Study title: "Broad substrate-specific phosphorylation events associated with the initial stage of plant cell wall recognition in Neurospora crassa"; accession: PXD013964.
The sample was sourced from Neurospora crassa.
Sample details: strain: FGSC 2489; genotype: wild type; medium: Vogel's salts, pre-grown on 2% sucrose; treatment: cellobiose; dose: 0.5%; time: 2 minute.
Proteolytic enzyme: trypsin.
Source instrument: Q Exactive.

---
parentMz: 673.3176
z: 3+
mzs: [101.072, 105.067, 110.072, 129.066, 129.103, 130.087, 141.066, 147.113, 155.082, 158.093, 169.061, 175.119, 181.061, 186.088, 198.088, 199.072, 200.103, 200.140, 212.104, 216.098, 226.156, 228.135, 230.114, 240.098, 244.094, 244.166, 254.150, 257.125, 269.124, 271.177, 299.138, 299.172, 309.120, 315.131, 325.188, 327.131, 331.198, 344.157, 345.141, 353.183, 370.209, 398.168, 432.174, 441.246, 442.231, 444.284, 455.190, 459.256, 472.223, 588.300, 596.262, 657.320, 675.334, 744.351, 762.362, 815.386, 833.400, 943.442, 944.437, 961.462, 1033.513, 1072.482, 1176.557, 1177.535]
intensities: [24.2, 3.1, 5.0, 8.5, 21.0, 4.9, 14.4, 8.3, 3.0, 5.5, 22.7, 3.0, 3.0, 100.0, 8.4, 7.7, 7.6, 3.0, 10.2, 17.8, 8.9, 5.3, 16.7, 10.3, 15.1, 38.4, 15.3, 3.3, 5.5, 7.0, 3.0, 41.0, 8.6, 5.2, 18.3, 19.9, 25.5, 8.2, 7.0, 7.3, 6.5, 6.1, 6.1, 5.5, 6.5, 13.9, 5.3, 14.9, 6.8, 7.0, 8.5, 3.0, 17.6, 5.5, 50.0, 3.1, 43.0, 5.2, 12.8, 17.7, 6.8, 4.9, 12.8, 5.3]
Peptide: ANLADGATQSQQASSEQSPK
Est. probability: 0.99
Mods: none
Chemical formula: C80H132N26O35
Calculated monoisotopic mass: 2016.9348 Da
Error: -1.9 ppm
Explained intensity: 83%
Species: Neurospora crassa
Neutral mass: 2016.931 Da
Termini: one end was not made by the enzyme
Stretches of unproven order: A1-N2, D5-Q9, S10-Q11
Fragment matches:
imm. Q: 101.072
int GA: 129.066
y1-H2O+: 129.103
y1-NH3+: 130.087
y1+: 147.113
a2+: 158.093
b2-NH3+: 169.061
b2+: 186.088
int QS-H2O: 198.088
int QA: 200.103
int NL-CO: 200.140
int TQ-H2O: 212.104
int QS: 216.098
y2-H2O+: 226.156
int NL: 228.135
int TQ: 230.114
int ADG: 244.094
y2+: 244.166
int QQ: 257.125
a3+: 271.177
b3+: 299.172
int ADGA: 315.131
int SEQ-H2O: 327.131
y3+: 331.198
int QSQ: 344.157
int SEQ: 345.141
b4-NH3+: 353.183
b4+: 370.209
int SSEQ: 432.174
y4-H2O+: 441.246
y4-NH3+: 442.231
y4+: 459.256
y9-H2O++: 472.223
y5+: 588.300
b7-NH3+: 596.262
y6-H2O+: 657.320
y6+: 675.334
y7-H2O+: 744.351
y7+: 762.362
y8-H2O+: 815.386
y8+: 833.400
y9-H2O+: 943.442
y9-NH3+: 944.437
y9+: 961.462
y10-NH3+: 1072.482
y11+: 1176.557